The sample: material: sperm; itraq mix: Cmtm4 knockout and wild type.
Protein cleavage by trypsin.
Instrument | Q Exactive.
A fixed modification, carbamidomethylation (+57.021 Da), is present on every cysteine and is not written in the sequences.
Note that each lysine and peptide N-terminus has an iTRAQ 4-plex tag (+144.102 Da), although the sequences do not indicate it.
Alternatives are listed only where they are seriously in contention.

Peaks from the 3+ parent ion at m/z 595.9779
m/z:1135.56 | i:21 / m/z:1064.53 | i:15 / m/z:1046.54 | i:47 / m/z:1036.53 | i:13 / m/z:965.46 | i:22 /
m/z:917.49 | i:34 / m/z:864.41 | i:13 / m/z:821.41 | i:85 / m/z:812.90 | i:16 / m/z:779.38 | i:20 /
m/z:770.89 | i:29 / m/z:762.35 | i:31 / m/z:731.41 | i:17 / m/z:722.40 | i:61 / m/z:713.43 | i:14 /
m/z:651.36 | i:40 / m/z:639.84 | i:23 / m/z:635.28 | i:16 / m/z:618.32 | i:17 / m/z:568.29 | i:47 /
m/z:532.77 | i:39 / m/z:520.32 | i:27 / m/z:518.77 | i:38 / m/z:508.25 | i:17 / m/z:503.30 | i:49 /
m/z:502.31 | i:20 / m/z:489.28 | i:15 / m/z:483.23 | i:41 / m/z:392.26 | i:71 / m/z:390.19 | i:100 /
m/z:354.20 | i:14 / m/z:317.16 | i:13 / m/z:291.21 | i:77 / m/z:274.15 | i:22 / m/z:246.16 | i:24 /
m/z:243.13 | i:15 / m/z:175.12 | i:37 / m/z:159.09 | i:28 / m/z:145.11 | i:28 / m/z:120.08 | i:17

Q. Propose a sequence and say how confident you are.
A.
#1 TFDRDWVAMQTK | 0.99

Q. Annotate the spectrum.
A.
390.19,b(5)++
291.21,y(1)+
392.26,y(2)+
722.40,y(5)+
503.30,y(3)-NH3+
568.29,b(8)++
483.23,b(6)++
651.36,y(4)+
532.77,b(7)++
762.35,b(5)-NH3+
770.89,y(11)++
145.11,cleaved tag
159.09,immonium W
520.32,y(3)+
246.16,b(1)+
639.84,y(9)++
965.46,b(6)+
1135.56,b(8)+
502.31,y(3)-H2O+
779.38,b(5)+
508.25,b(3)+
120.08,immonium F
1064.53,b(7)+
1036.53,a(7)+

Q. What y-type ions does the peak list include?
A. y1, y2, y3, y4, y5, y9 and y11.

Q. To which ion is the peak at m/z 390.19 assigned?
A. mz=390.19; ion=b(5)++; description=the first 5 residues (TFDRD), charge 2+

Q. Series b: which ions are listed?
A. b1, b3, b5, b6, b7 and b8.

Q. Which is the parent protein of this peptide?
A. Cytochrome c oxidase subunit 4 isoform 1, mitochondrial (Cox4i1, P19783), residues 132 to 143.